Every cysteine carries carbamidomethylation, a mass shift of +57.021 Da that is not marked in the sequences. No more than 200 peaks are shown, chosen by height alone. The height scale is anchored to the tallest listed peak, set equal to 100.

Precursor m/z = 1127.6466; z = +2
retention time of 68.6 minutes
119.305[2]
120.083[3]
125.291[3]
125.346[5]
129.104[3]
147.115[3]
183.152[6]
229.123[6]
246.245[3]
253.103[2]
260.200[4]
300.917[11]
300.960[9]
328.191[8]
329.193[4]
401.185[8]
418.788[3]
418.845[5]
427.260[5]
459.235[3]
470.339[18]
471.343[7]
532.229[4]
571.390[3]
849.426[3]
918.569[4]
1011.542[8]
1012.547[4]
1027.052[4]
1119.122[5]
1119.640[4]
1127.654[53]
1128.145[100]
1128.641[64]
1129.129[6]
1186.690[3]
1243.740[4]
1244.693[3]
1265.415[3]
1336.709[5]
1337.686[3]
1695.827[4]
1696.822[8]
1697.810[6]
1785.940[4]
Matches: {"REDMPIGVLPIDSIFTPILK": "90%"}
Elemental formula: C104H172N24O29S; Calculated monoisotopic mass: 2253.2443 Da; Mass error: +15.2 ppm; Bonds covered: 8 of 19; Residues whose order the peaks leave open: R1-D3, P5-L9, P10-D12, S13-F15, P17-I18
Interpreted peaks: {"120.08": "imm. F", "129.10": "y1-H2O", "147.12": "y1", "260.20": "y2", "401.19": "b3", "470.34": "y4", "471.34": "y4 isotope", "532.23": "b4", "571.39": "y5", "918.57": "y8", "1011.54": "b9", "1012.55": "b9 isotope", "1119.12": "precursor-NH3²⁺", "1243.74": "y11", "1336.71": "b12"}

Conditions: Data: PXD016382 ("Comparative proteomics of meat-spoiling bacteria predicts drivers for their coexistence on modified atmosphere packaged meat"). enzyme=trypsin. Precursors were fragmented using HCD; instrument: Q Exactive HF-X.